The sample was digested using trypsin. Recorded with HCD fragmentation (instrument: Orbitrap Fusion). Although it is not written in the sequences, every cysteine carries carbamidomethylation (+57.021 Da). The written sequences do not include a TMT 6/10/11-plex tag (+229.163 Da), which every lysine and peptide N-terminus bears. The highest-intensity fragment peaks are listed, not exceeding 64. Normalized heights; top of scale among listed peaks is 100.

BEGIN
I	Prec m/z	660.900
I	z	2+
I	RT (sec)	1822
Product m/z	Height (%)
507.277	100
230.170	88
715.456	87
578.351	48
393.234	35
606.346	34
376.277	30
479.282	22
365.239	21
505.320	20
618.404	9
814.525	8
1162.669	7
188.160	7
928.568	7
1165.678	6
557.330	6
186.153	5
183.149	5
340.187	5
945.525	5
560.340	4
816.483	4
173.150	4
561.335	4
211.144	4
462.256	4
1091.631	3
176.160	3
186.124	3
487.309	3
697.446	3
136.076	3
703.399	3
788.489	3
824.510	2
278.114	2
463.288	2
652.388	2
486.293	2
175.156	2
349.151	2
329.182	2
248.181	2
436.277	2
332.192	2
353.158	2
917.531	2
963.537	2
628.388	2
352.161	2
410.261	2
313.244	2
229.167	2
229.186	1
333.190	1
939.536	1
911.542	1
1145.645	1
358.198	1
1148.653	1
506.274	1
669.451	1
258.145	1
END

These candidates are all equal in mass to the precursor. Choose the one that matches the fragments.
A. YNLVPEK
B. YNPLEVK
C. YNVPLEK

Option C.

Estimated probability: 99%
Labelled peaks:
- 376.28: y1
- 505.32: y2
- 618.40: y3
- 715.46: y4
- 814.53: y5
- 928.57: y6
- 393.23: b1
- 507.28: b2
- 606.35: b3
- 703.40: b4
- 816.48: b5
- 945.53: b6
- 487.31: y2-H2O
- 697.45: y4-H2O
- 911.54: y6-NH3
- 365.24: a1
- 479.28: a2
- 578.35: a3
- 788.49: a5
- 917.53: a6
- 652.39: precursor-NH3^2+
- 183.15: PL-CO internal
- 211.14: PL internal
- 340.19: PLE internal
- 136.08: imm Y
- 230.17: cleaved tag